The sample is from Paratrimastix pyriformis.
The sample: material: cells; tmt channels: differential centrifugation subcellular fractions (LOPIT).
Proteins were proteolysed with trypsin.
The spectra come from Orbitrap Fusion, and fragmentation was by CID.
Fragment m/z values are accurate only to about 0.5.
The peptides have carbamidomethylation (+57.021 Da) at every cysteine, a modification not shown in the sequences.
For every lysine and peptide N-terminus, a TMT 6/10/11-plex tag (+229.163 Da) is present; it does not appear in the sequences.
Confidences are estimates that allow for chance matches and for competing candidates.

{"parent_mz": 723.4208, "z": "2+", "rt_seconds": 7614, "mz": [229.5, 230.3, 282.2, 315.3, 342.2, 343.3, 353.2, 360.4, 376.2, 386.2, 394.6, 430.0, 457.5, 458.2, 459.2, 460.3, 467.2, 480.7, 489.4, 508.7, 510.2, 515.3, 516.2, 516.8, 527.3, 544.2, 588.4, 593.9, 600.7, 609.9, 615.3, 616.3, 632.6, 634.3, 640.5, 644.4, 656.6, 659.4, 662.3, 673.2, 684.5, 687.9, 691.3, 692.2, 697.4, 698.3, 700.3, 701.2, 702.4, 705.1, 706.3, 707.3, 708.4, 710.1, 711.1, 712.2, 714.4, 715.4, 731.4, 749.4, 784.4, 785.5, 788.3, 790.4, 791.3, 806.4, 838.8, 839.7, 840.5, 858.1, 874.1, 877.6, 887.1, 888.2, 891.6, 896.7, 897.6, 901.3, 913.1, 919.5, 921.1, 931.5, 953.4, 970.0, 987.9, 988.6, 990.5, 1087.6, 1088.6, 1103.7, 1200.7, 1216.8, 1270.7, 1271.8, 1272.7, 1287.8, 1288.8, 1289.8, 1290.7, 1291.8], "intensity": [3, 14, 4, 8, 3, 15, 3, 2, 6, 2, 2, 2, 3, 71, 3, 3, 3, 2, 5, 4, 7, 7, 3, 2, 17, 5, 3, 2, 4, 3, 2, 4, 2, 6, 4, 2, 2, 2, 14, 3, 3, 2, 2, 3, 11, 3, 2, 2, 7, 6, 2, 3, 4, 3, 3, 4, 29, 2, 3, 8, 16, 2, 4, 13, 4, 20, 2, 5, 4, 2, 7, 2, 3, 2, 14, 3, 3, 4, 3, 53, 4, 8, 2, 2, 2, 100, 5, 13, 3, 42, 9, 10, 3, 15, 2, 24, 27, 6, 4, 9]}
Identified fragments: 315.3 (a1) | 342.2 (y3-NH3) | 343.3 (b1) | 458.2 (b2) | 459.2 (b2 M+1) | 515.3 (b3) | 516.2 (b3 M+1) | 527.3 (y5) | 634.3 (a4) | 662.3 (b4) | 697.4 (y7) | 698.3 (y7 M+1) | 714.4 (parent-H2O²⁺) | 731.4 (b5-H2O) | 749.4 (b5) | 784.4 (y8) | 785.5 (y8 M+1) | 806.4 (b6) | 891.6 (a7) | 919.5 (b7) | 931.5 (y9) | 988.6 (y10) | 1087.6 (b9) | 1088.6 (b9 M+1) | 1103.7 (y11) | 1200.7 (b10) | 1271.8 (b11) | 1272.7 (b11 M+1)
Candidates: {"LDGFSGLPALAR": 0.99}
Modified residues: only the fixed ones
Monoisotopic mass: 1444.8241 Da
Precursor mass error: +2.0 ppm
Explained intensity: 62%
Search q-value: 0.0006
Protein match: DNA double-strand break repair Rad50 ATPase (PAPYR_5885, A0ABQ8UKV2)
Neutral mass: 1444.827 Da